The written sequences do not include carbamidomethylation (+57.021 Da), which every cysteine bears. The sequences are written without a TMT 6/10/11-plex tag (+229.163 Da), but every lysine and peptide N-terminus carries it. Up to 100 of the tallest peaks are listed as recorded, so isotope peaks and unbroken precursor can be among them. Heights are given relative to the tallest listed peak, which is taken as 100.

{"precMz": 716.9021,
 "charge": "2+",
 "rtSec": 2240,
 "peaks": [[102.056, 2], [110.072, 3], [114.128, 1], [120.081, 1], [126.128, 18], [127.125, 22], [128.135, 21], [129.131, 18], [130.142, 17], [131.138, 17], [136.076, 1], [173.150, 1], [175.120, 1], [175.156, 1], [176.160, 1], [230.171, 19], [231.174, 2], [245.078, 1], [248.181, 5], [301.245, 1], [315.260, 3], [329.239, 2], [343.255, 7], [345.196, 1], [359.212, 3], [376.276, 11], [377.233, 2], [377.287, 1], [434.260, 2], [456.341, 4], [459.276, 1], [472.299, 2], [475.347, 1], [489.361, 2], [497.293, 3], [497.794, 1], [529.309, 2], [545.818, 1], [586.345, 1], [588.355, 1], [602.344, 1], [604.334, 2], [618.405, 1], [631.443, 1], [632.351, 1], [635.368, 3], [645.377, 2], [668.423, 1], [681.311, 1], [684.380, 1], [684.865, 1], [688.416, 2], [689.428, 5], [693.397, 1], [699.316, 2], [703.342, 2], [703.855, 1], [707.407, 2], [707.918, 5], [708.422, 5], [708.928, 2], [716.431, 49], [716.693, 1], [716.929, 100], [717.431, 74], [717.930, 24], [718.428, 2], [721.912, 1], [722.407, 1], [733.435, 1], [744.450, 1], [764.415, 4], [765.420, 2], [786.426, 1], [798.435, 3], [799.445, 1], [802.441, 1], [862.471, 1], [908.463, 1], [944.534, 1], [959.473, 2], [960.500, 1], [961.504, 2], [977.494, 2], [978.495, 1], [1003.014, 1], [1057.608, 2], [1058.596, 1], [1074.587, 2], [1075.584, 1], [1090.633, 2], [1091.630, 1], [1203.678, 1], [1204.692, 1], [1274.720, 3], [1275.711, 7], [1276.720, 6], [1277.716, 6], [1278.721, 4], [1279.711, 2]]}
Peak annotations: y1 +K = 376.276; y2 +V = 475.347; y5 +YYC = 961.504; y6 +L = 1074.587; b1 +E = 359.212; b2 +L = 472.299; b3 +Y = 635.368; b4 +Y = 798.435; immonium E = 102.056; immonium Y = 136.076; whole tag = 230.171; reporter ion = 126.128; reporter ion = 127.125; reporter ion = 128.135; reporter ion = 129.131; reporter ion = 130.142; reporter ion = 131.138; whole tag 13C = 231.174; b4 13C = 799.445; y6 13C = 1075.584
Peptide: ELYYCVK (0.98)
Modified residues: only the fixed ones
Monoisotopic mass: 1431.7838 Da
Mass error: +4.1 ppm
Share of listed intensity explained: 29%
Cleavages seen: 6 of 6
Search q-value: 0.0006
Protein match: MAP kinase-activating death domain protein (Madd, O08873)
Residues: 1472-1478
Observed mass: 1431.790 Da

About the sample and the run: Species of origin: Rattus norvegicus. The sample: material: adenohypophysis; multiplexed conditions: negative control and GnRH (gonadorelin) treated. Digestion: trypsin. Spectra were recorded on Q Exactive HF using HCD fragmentation.